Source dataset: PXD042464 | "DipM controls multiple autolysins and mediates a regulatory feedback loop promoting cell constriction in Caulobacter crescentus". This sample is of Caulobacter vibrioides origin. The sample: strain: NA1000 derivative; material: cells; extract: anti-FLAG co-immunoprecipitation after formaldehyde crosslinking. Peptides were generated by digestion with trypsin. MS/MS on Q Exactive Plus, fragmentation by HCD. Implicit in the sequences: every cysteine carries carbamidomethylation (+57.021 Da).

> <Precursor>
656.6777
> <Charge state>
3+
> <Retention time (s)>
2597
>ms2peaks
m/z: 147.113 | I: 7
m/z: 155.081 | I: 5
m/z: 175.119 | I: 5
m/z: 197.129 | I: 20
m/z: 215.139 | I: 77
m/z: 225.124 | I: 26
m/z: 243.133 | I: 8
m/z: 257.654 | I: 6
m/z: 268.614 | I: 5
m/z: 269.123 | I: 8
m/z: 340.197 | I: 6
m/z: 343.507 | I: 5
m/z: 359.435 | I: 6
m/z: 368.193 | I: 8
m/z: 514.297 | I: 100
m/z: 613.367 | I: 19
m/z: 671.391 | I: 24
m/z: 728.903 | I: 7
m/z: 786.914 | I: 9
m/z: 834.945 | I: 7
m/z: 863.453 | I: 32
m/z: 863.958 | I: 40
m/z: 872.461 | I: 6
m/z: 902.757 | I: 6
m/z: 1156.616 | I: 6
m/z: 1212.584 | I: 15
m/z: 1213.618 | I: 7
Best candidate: ELGPDDIRVTCVVPGNVK [probable, 90%]
Molecular formula: C84H142N24O28S
Calculated monoisotopic mass: 1967.0146 Da
Backbone bonds with an ion: 8 of 17
Source protein: D-xylose 1-dehydrogenase (xylB, B8H1Z0)
Residues: 173-190
Taxon: Caulobacter vibrioides
Measured neutral mass: 1967.011 Da
Matched peaks: y1 +K = 147.113; y5 = 514.297; y5^2 = 257.654; y6 +V = 613.367; y8 +CV = 872.461; y12^2 = 671.391; y13^2 +D = 728.903; y15^2 +PD = 834.945; y16^2 +G = 863.453; b2 +EL = 243.133; b2-H2O = 225.124; a2 = 215.139; int. GP = 155.081; int. VP = 197.129; int. PGN = 269.123; int. VPGN = 368.193; y16^2 isotope = 863.958